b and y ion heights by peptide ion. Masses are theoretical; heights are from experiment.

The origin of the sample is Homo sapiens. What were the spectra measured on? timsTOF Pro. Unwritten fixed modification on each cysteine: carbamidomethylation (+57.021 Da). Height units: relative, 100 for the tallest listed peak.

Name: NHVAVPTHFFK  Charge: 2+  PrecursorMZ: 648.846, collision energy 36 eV
252.109 ... 33 [b2]
294.181 ... 100 [y2]
351.178 ... 91 [b3]
422.215 ... 62 [b4]
441.250 ... 44 [y3]
521.283 ... 55 [b5]
578.309 ... 37 [y4]
679.356 ... 38 [y5]
719.383 ... 50 [b7]
776.409 ... 45 [y6]
856.442 ... 43 [b8]
875.477 ... 58 [y7]
946.515 ... 71 [y8]
1003.511 ... 45 [b9]
1045.583 ... 48 [y9]

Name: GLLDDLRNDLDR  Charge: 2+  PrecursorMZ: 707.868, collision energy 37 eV
403.230 ... 100 [y3]
518.257 ... 35 [y4]
632.300 ... 34 [y5]
783.436 ... 39 [b7]
897.479 ... 7 [b8]
1012.506 ... 83 [b9]
1131.539 ... 49 [y9]
1240.617 ... 41 [b11]

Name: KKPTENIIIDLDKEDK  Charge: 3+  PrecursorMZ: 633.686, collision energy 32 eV
262.140 ... 87 [y2]
349.695 ... 100 [b6^2]
391.182 ... 71 [y3]
488.253 ... 89 [y8^2]
519.277 ... 80 [y4]
544.795 ... 75 [y9^2]
576.835 ... 72 [b10^2]
584.340 ... 50 [b5]
634.304 ... 33 [y5]
698.383 ... 89 [b6]
811.467 ... 42 [b7]
821.930 ... 52 [y14^2]
862.415 ... 32 [y7]
885.978 ... 18 [y15^2]
924.551 ... 59 [b8]
975.499 ... 86 [y8]
1088.583 ... 65 [y9]
1201.667 ... 21 [y10]

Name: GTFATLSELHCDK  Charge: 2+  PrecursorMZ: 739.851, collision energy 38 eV
377.182 ... 74 [b4]
422.170 ... 100 [y3]
478.230 ... 38 [b5]
559.229 ... 53 [y4]
591.314 ... 61 [b6]
672.313 ... 74 [y5]
801.356 ... 64 [y6]
888.388 ... 56 [y7]
1001.472 ... 38 [y8]
1102.520 ... 19 [y9]
1173.557 ... 31 [y10]

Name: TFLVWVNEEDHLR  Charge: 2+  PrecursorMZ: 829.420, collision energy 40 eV
249.123 ... 50 [b2]
288.203 ... 13 [y2]
362.207 ... 93 [b3]
425.262 ... 14 [y3]
461.276 ... 43 [b4]
540.289 ... 13 [y4]
647.355 ... 33 [b5]
669.331 ... 16 [y5]
746.424 ... 20 [b6]
798.374 ... 35 [y6]
860.466 ... 5 [b7]
912.417 ... 94 [y7]
989.509 ... 5 [b8]
1011.485 ... 86 [y8]
1118.552 ... 8 [b9]
1197.565 ... 100 [y9]
1233.579 ... 4 [b10]
1296.633 ... 22 [y10]
1370.638 ... 2 [b11]
1409.717 ... 16 [y11]
1483.722 ... 2 [b12]
1556.786 ... 2 [y12]

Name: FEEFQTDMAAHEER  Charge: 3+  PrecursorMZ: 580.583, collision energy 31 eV
277.118 ... 34 [b2]
285.635 ... 45 [y4^2]
304.162 ... 55 [y2]
321.154 ... 56 [y5^2]
406.161 ... 78 [b3]
422.193 ... 90 [y7^2]
433.204 ... 47 [y3]
530.230 ... 29 [y9^2]
553.229 ... 39 [b4]
570.263 ... 100 [y4]
641.300 ... 58 [y5]
667.793 ... 46 [y11^2]
712.337 ... 48 [y6]
732.315 ... 63 [y12^2]
782.336 ... 15 [b6]
843.378 ... 46 [y7]
958.405 ... 44 [y8]
1028.403 ... 35 [b8]
1059.452 ... 42 [y9]
1187.511 ... 44 [y10]

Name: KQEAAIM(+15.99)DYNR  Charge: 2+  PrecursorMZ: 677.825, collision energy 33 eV
386.203 ... 95 [b3]
452.225 ... 53 [y3]
457.241 ... 57 [b4]
567.252 ... 90 [y4]
714.288 ... 75 [y5]
827.372 ... 100 [y6]
898.409 ... 58 [y7]
903.424 ... 50 [b8]
969.446 ... 55 [y8]
1098.488 ... 85 [y9]
1226.547 ... 58 [y10]

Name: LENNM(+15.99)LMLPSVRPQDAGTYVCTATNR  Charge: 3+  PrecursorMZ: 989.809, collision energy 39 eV
243.134 ... 46 [b2]
618.255 ... 39 [b5]
707.863 ... 66 [b12^2]
722.325 ... 30 [y6]
731.339 ... 65 [b6]
777.354 ... 29 [y14^2]
855.405 ... 28 [y15^2]
862.380 ... 22 [b7]
904.939 ... 47 [y16^2]
948.455 ... 30 [y17^2]
975.464 ... 29 [b8]
984.457 ... 21 [y8]
992.485 ... 4 [b18^2]
996.981 ... 100 [y18^2]
1053.523 ... 22 [y19^2]
1085.504 ... 25 [y9]
1119.044 ... 39 [y20^2]
1142.526 ... 28 [y10]
1175.586 ... 37 [y21^2]
1213.563 ... 43 [y11]
1306.125 ... 45 [y23^2]
1456.649 ... 27 [y13]

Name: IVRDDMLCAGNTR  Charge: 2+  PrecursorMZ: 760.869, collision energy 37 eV
447.231 ... 100 [y4]
484.288 ... 50 [b4]
518.268 ... 30 [y5]
599.315 ... 45 [b5]
678.299 ... 55 [y6]
730.355 ... 45 [b6]
791.383 ... 48 [y7]
843.439 ... 39 [b7]
922.423 ... 65 [y8]
1037.450 ... 39 [y9]
1152.477 ... 23 [y10]
1346.619 ... 13 [b12]

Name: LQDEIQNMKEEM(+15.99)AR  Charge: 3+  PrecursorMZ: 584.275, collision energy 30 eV
242.150 ... 31 [b2]
246.156 ... 30 [y2]
357.177 ... 37 [b3]
393.191 ... 17 [y3]
486.219 ... 53 [b4]
512.731 ... 53 [y8^2]
522.234 ... 29 [y4]
576.760 ... 28 [y9^2]
633.302 ... 61 [y10^2]
651.277 ... 33 [y5]
697.824 ... 31 [y11^2]
755.337 ... 100 [y12^2]
779.372 ... 23 [y6]
819.367 ... 27 [y13^2]
841.405 ... 27 [b7]
910.412 ... 22 [y7]
1024.455 ... 40 [y8]
1152.514 ... 35 [y9]
1265.598 ... 24 [y10]

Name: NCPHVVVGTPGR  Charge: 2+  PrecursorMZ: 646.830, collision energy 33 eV
275.081 ... 79 [b2]
430.241 ... 76 [y4]
487.262 ... 96 [y5]
509.193 ... 50 [b4]
586.331 ... 86 [y6]
608.261 ... 74 [b5]
685.399 ... 60 [y7]
784.468 ... 66 [y8]
921.526 ... 21 [y9]
1018.579 ... 100 [y10]

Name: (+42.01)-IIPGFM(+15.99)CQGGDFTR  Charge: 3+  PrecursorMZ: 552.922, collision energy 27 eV
276.167 ... 94 [y2]
423.235 ... 87 [y3]
595.283 ... 50 [y5]
652.305 ... 100 [y6]
780.363 ... 59 [y7]
940.394 ... 57 [y8]

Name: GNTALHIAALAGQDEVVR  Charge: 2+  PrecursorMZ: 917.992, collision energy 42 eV
502.298 ... 54 [y4]
594.299 ... 44 [b6]
707.383 ... 100 [b7]
778.421 ... 75 [b8]
802.405 ... 34 [y7]
849.458 ... 35 [b9]
873.442 ... 74 [y8]
962.542 ... 28 [b10]
986.527 ... 38 [y9]
1033.579 ... 26 [b11]
1057.564 ... 45 [y10]
1128.601 ... 75 [y11]
1241.685 ... 51 [y12]